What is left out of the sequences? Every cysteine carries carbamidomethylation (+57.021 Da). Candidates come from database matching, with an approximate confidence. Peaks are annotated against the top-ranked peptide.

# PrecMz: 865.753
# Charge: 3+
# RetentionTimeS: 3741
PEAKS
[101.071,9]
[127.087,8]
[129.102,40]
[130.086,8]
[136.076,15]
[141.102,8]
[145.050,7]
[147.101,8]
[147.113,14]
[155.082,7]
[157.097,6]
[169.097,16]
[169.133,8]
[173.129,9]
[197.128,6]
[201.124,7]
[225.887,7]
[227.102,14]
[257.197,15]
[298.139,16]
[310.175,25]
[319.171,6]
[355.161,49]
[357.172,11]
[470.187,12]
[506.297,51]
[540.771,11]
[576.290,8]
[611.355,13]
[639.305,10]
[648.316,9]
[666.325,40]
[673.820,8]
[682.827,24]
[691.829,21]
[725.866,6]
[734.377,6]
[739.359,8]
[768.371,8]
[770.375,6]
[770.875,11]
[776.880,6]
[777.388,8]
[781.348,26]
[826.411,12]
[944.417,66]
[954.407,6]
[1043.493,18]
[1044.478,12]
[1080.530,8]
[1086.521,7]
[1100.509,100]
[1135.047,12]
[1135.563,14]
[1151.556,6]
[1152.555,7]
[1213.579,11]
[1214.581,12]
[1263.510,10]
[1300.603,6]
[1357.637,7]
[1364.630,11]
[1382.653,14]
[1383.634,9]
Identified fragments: 147.113 y1, 310.175 y2, 506.297 y4, 666.325 y5, 781.348 y6, 944.417 y7, 1043.493 y8, 1100.509 y9, 1213.579 y10, 1300.603 y11, 1357.637 y12, 257.197 b2, 129.102 b2²⁺, 611.355 b5, 1080.530 b10, 540.771 b10²⁺, 1151.556 b11, 576.290 b11²⁺, 648.316 b13²⁺, 1382.653 b14, 691.829 b14²⁺, 776.880 b16²⁺, 826.411 b17²⁺, 130.086 y1-NH3, 639.305 b13-H2O²⁺, 1364.630 b14-H2O, 682.827 b14-H2O²⁺, 739.359 b15-H2O²⁺, 768.371 b16-NH3²⁺, 141.102 internal-PA-CO, 157.097 internal-GV, 169.097 internal-PA, 169.133 internal-PV-CO, 173.129 internal-SI-CO, 197.128 internal-PV, 201.124 internal-SI, 227.102 internal-PE, 298.139 internal-PAE, 355.161 internal-PEQ, 470.187 internal-PAEGD, 101.071 imm Q, 136.076 imm Y, 777.388 b16²⁺+i, 1152.555 b11+i, 1214.581 y10+i
Peptide call: KKPEQPAEGDASGSIGVYDCPVYK (almost certain, 99%)
Calculated mass: 2594.2323 Da
Explained intensity: 83%
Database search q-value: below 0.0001
Protein: Uncharacterized protein (CHLRE_09g392282v5, A0A2K3DE97)
Residues whose order the peaks leave open: P3-Q5, P6-D10, P21-V22

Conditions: organism=Chlamydomonas reinhardtii. Digestion protease: trypsin. The fragmentation method was HCD, and the measurements were made on Q Exactive HF.